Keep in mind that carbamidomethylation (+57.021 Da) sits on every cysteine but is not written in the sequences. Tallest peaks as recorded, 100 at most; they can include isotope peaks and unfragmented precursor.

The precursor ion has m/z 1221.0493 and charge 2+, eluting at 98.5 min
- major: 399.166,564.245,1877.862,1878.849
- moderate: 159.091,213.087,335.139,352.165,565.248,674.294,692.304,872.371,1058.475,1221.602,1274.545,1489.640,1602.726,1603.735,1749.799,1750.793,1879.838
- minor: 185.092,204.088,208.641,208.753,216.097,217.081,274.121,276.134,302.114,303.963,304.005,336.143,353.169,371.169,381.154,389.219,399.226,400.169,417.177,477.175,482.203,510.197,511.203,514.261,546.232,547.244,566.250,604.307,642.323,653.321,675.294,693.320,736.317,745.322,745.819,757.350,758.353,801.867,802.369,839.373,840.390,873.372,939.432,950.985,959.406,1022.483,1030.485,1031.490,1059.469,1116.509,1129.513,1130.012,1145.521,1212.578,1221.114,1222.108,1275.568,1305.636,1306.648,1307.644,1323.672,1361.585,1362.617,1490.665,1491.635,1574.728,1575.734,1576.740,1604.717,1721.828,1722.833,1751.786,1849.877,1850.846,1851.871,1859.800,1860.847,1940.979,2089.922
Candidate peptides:
1. LREDQDDSVSESQIFQPDWF	99%
Calculated mass: 2440.0819 Da
Error: +0.9 ppm
Explained intensity: 69%
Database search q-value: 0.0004
Neutral mass: 2440.084 Da
Residues the ladder does not order: L1-D4, P17-D18, W19-F20
Explained peaks:
564.25 → y4
1877.86 → b16
399.17 → int(PDW)
565.25 → y4 M+1
352.17 → y2
1602.73 → b14
1749.80 → b15
1750.79 → b15 M+1
1058.48 → b9
213.09 → int(PD)
674.29 → y5-H2O
159.09 → imm. W
1603.74 → b14 M+1
872.37 → b7
1489.64 → b13
1274.55 → b11
692.30 → y5
546.23 → y4-H2O
757.35 → b6
514.26 → b4
400.17 → int(PDW) M+1
1059.47 → b9 M+1
675.29 → y5-H2O M+1
873.37 → b7 M+1
1751.79 → b15 M+2
276.13 → int(FQ)
353.17 → y2 M+1
302.11 → int(DW)
1574.73 → a14
1030.49 → a9
1575.73 → a14 M+1
745.32 → b13²⁺
1145.52 → b10
801.87 → b14²⁺
1361.59 → b12
758.35 → b6 M+1
566.25 → y4 M+2
736.32 → b13-H2O²⁺
839.37 → y6
1860.85 → b16-NH3
745.82 → b13²⁺ M+1
642.32 → b5
802.37 → b14²⁺ M+1
939.43 → b16²⁺
959.41 → b8
274.12 → int(DW-CO)
1130.01 → b19-H2O²⁺ M+1
185.09 → int(PD-CO)
216.10 → int(SQ)
2089.92 → b18
389.22 → int(QIF)
217.08 → int(SE)
1576.74 → a14 M+2
1129.51 → b19-H2O²⁺
1031.49 → a9 M+1

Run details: The origin of the sample is Bos taurus. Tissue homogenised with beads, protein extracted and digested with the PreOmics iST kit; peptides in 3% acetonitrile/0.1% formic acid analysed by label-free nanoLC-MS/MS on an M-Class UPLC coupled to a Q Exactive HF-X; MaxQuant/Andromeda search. The sample: material: hypothalamic arcuate nucleus. Protein cleavage by trypsin. These are HCD spectra.